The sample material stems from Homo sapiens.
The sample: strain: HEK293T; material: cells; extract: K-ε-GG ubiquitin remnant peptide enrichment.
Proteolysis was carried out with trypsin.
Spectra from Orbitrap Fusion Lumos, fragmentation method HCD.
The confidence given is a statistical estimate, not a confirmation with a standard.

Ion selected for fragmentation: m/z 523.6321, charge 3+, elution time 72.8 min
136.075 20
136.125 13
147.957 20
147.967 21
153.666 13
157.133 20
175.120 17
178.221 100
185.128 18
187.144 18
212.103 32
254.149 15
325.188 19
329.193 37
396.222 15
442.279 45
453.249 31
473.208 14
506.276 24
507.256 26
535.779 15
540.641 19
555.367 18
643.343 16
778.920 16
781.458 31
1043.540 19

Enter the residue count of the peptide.
Residue count: 13.

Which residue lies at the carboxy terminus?
That is arginine (R).

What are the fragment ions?
  175.12 y1 +R
  329.19 y3 +GP
  442.28 y4 +I
  555.37 y5 +I
  781.46 y7 +PE
  1043.54 y9 +FD
  643.34 y10^2+ +K[GG]
  185.13 b2 +AL
  157.13 a2

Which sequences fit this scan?
ALVK[GG]FDPEIIGPR
How sure: almost certain

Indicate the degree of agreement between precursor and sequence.
Compared with the calculated m/z (523.6314), the error amounts to +1.4 ppm.